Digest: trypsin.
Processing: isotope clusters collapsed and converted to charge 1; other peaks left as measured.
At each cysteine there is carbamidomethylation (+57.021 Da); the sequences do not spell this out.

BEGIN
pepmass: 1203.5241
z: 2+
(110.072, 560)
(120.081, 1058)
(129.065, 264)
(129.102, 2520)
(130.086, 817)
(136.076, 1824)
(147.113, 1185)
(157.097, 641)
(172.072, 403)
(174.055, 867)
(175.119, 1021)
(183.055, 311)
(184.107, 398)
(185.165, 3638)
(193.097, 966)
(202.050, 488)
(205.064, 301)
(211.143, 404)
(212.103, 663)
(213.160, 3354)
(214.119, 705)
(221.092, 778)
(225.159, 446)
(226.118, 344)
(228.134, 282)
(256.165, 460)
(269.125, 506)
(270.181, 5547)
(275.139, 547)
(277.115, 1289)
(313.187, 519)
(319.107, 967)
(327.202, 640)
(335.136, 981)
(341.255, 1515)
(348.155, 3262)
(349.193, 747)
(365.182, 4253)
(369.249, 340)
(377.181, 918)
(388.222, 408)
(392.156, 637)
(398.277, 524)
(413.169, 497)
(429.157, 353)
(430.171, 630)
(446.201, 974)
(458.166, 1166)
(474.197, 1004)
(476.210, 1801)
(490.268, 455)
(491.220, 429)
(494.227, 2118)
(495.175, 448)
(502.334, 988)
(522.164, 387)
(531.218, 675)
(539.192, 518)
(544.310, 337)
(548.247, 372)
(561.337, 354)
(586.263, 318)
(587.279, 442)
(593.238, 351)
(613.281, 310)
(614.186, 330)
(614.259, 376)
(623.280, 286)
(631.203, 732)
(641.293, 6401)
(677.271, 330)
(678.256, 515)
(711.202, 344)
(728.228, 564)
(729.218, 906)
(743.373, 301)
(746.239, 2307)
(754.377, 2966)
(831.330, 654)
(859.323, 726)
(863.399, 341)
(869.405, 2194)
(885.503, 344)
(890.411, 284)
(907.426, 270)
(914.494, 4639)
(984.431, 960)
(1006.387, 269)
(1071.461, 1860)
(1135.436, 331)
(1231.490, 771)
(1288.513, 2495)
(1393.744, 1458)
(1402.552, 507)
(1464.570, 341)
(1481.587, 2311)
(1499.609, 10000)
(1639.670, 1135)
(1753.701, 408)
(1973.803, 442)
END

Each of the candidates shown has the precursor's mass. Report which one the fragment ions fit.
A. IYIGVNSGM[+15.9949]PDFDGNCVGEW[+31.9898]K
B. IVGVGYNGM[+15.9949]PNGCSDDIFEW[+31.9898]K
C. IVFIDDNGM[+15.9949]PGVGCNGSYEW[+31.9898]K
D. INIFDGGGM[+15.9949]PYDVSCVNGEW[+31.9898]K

Answer: B

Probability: 90%
Fragment ions: {"immonium F": 120.081, "y1-H2O": 129.102, "y1-NH3": 130.086, "immonium Y": 136.076, "y1": 147.113, "int VG": 157.097, "int NG": 172.072, "int PN-CO": 184.107, "a2": 185.165, "int GY-CO": 193.097, "int GM[+15.9949]": 205.064, "int PN": 212.103, "b2": 213.160, "int GVG": 214.119, "int GY": 221.092, "int VGV": 256.165, "int PNG": 269.125, "b3": 270.181, "int VGVG": 313.187, "int NGM[+15.9949]": 319.107, "int GYN": 335.136, "a4": 341.255, "y2-NH3": 348.155, "y2": 365.182, "b4": 369.249, "int GVGY": 377.181, "int GYNG": 392.156, "int PNGC": 429.157, "y3-H2O": 476.210, "y3": 494.227, "y4-H2O": 623.280, "y4": 641.293, "b8-NH3": 743.373, "y5": 754.377, "y6": 869.405, "b9-NH3": 890.411, "b9": 907.426, "y7": 984.431, "y8": 1071.461, "y9": 1231.490, "y10": 1288.513, "y11": 1402.552, "y12-H2O": 1481.587, "y12": 1499.609, "y14-CH4SO": 1639.670, "y15-CH4SO": 1753.701, "y17-CH4SO": 1973.803}